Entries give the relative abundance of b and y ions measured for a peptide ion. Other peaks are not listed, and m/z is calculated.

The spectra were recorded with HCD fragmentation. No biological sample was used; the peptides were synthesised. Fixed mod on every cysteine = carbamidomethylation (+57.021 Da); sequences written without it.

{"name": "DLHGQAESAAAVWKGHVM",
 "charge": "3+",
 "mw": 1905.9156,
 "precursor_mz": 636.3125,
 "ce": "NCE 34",
 "peak_list": [[150.058, 300, "y1"], [212.103, 20, "b4^2"], [229.118, 20, "b2"], [249.127, 320, "y2"], [286.155, 60, "y5^2"], [311.651, 30, "b6^2"], [366.177, 579, "b3"], [376.172, 100, "b7^2"], [379.194, 250, "y6^2"], [386.186, 210, "y3"], [419.688, 220, "b8^2"], [423.199, 150, "b4"], [428.729, 160, "y7^2"], [443.207, 480, "y4"], [455.207, 290, "b9^2"], [464.247, 170, "y8^2"], [490.725, 290, "b10^2"], [499.766, 120, "y9^2"], [526.244, 100, "b11^2"], [535.284, 70, "y10^2"], [551.257, 350, "b5"], [571.302, 649, "y5"], [578.800, 60, "y11^2"], [622.294, 390, "b6"], [643.322, 40, "y12^2"], [678.840, 30, "y13^2"], [751.337, 400, "b7"], [757.381, 999, "y6"], [761.376, 50, "b15^2"], [771.380, 130, "y15^2"], [829.905, 270, "b16^2"], [838.369, 390, "b8"], [839.910, 50, "y16^2"], [856.450, 440, "y7"], [909.406, 460, "b9"], [927.487, 380, "y8"], [980.443, 440, "b10"], [998.524, 200, "y9"], [1051.480, 440, "b11"], [1069.561, 80, "y10"], [1150.549, 160, "b12"], [1156.593, 60, "y11"]]}

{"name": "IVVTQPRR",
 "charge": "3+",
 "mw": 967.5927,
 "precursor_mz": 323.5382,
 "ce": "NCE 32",
 "peak_list": [[175.119, 759, "y1"], [213.160, 80, "b2"], [214.640, 130, "y3^2"], [278.669, 70, "y4^2"], [329.193, 480, "y5^2"], [331.220, 20, "y2"], [378.727, 999, "y6^2"], [428.273, 829, "y3"], [556.331, 110, "y4"], [657.379, 260, "y5"], [756.448, 40, "y6"]]}

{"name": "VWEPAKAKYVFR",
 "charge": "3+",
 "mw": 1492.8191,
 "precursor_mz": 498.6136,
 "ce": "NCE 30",
 "peak_list": [[175.119, 130, "y1"], [286.155, 260, "b2"], [322.187, 30, "y2"], [415.198, 30, "b3"], [421.256, 40, "y3"], [456.277, 70, "y7^2"], [491.795, 80, "y8^2"], [512.250, 20, "b4"], [540.322, 999, "y9^2"], [584.319, 120, "y4"], [586.827, 20, "b10^2"], [604.843, 330, "y10^2"], [697.883, 380, "y11^2"], [712.414, 90, "y5"], [782.420, 50, "b7"], [783.451, 160, "y6"], [911.546, 60, "y7"], [982.583, 20, "y8"], [1079.636, 60, "y9"]]}

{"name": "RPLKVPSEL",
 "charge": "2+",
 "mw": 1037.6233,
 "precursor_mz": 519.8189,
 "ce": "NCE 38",
 "peak_list": [[132.102, 180, "y1"], [254.161, 60, "b2"], [261.145, 50, "y2"], [297.708, 90, "b5^2"], [346.234, 120, "b6^2"], [348.177, 90, "y3"], [367.245, 180, "b3"], [389.750, 130, "b7^2"], [441.768, 10, "y8^2"], [445.229, 350, "y4"], [454.272, 180, "b8^2"], [495.340, 569, "b4"], [544.298, 40, "y5"], [594.409, 999, "b5"], [672.393, 10, "y6"], [691.461, 30, "b6"], [778.493, 60, "b7"], [882.529, 10, "y8"], [907.536, 120, "b8"]]}

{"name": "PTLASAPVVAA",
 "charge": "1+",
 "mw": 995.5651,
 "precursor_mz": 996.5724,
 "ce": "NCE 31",
 "peak_list": [[199.108, 303, "b2"], [260.160, 228, "y3"], [312.192, 392, "b3"], [383.229, 847, "b4"], [456.282, 999, "y5"], [470.261, 379, "b5"], [527.319, 126, "y6"], [541.298, 708, "b6"], [638.351, 190, "b7"], [737.419, 266, "b8"], [836.488, 177, "b9"], [907.525, 63, "b10"]]}

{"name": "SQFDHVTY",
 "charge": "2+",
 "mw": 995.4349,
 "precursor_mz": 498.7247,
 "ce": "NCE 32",
 "peak_list": [[182.081, 799, "y1"], [216.098, 999, "b2"], [283.129, 411, "y2"], [308.130, 33, "b5^2"], [357.664, 33, "b6^2"], [363.166, 22, "b3"], [382.197, 22, "y3"], [408.188, 22, "b7^2"], [455.209, 22, "y7^2"], [478.193, 22, "b4"], [519.256, 155, "y4"], [615.252, 400, "b5"], [634.283, 89, "y5"], [714.321, 266, "b6"], [781.352, 522, "y6"], [815.368, 222, "b7"]]}

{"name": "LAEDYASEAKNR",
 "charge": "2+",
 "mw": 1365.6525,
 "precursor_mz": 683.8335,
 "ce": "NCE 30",
 "peak_list": [[175.119, 92, "y1"], [185.128, 555, "b2"], [289.162, 148, "y2"], [314.171, 148, "b3"], [352.688, 37, "y6^2"], [388.206, 37, "y7^2"], [417.257, 111, "y3"], [429.198, 278, "b4"], [469.738, 259, "y8^2"], [488.294, 296, "y4"], [527.252, 314, "y9^2"], [591.773, 851, "y10^2"], [592.261, 370, "b5"], [617.337, 222, "y5"], [627.291, 740, "y11^2"], [663.298, 55, "b6"], [704.369, 888, "y6"], [775.406, 999, "y7"], [879.373, 19, "b8"], [938.469, 555, "y8"], [1053.496, 500, "y9"], [1182.539, 462, "y10"], [1192.548, 19, "b11"], [1253.576, 111, "y11"]]}

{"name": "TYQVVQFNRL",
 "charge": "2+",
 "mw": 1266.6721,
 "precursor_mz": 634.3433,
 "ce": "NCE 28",
 "peak_list": [[265.118, 240, "b2"], [288.203, 40, "y2"], [339.190, 20, "y5^2"], [388.724, 30, "y6^2"], [393.177, 480, "b3"], [402.246, 110, "y3"], [492.245, 190, "b4"], [502.288, 40, "y8^2"], [549.314, 310, "y4"], [583.819, 10, "y9^2"], [591.314, 40, "b5"], [677.373, 649, "y5"], [776.441, 999, "y6"], [875.510, 729, "y7"], [1003.568, 629, "y8"], [1166.632, 10, "y9"]]}

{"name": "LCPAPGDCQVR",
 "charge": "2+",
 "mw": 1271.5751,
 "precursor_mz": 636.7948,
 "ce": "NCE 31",
 "peak_list": [[175.119, 30, "y1"], [274.122, 300, "b2"], [371.175, 10, "b3"], [416.193, 779, "y7^2"], [442.212, 30, "b4"], [451.711, 80, "y8^2"], [500.237, 210, "y9^2"], [562.277, 110, "y4"], [580.253, 60, "y10^2"], [677.304, 20, "y5"], [734.325, 80, "y6"], [831.378, 639, "y7"], [902.415, 60, "y8"], [999.468, 999, "y9"]]}